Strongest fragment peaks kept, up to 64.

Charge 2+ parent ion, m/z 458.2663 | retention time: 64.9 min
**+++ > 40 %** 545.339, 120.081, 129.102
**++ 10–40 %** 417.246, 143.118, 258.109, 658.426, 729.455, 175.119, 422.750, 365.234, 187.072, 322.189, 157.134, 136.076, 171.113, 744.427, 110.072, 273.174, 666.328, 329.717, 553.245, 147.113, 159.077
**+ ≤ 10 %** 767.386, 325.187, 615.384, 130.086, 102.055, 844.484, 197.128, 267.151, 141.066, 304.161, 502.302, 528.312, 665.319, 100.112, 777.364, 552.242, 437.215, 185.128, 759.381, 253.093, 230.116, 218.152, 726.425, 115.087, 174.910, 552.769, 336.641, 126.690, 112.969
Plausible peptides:
* ADAIKLER, probability 0.99
Modifications: none
Chemical formula: C39H70N12O13
Precursor mass error: -0.5 ppm
Matched intensity: 51%
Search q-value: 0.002
Organism: Mus musculus
Precursor neutral mass: 914.518 Da
Residues the ladder does not order: none
Fragment matches:
545.339  y4
417.246  y3
258.109  b3
658.426  y5
729.455  y6
175.119  y1
422.750  y7++
365.234  y6++
187.072  b2
157.134  int(AI-CO)
273.174  y4++
329.717  y5++
159.077  a2
102.055  immonium E
844.484  y7
304.161  y2
528.312  y4-NH3
185.128  int(AI)
230.116  a3

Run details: The sample material stems from Mus musculus. The proteins were cleaved with trypsin. Instrument = Orbitrap Exploris 480; fragmentation = HCD.